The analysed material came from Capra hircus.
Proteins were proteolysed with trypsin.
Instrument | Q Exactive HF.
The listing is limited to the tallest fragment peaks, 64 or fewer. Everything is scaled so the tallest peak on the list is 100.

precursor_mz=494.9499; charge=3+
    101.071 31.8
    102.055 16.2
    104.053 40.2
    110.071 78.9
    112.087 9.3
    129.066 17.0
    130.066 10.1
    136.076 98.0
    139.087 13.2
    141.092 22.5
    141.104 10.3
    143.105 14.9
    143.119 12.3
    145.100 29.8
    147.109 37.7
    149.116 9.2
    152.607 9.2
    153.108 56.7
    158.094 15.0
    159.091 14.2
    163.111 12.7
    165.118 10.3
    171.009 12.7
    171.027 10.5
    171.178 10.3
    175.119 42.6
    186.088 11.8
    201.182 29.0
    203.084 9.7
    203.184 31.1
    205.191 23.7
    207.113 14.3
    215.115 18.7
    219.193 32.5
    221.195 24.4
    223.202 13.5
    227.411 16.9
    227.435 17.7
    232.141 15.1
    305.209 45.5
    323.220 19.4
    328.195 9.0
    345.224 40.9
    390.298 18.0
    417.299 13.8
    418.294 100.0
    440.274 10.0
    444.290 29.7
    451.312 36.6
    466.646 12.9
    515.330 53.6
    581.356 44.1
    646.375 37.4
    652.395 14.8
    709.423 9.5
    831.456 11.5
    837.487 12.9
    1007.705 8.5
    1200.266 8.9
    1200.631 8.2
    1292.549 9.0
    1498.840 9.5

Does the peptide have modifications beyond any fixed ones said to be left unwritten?
Yes. Present: an iTRAQ 8-plex tag on the N-terminus.

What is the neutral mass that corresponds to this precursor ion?
A neutral mass of 1481.828 Da follows from (m/z − 1.00728) × 3.

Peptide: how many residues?
It contains 11 residues.

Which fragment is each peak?
418.294 [b(1)], 136.076 [immonium Y], 515.330 [y(5)], 581.356 [b(2)], 175.119 [y(1)], 345.224 [y(3)], 104.053 [immonium M], 646.375 [y(6)], 101.071 [immonium Q], 444.290 [y(4)], 215.115 [y(2)-NH3], 390.298 [a(1)], 129.066 [AG internal], 232.141 [y(2)], 158.094 [y(1)-NH3], 652.395 [b(3)], 837.487 [b(5)], 186.088 [GQ internal], 831.456 [y(8)], 203.084 [MA internal], 709.423 [b(4)], 112.087 [immonium R-NH3], 328.195 [y(3)-NH3]

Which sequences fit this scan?
(itraq8)-IYAGQMAVLGR
How sure: 99%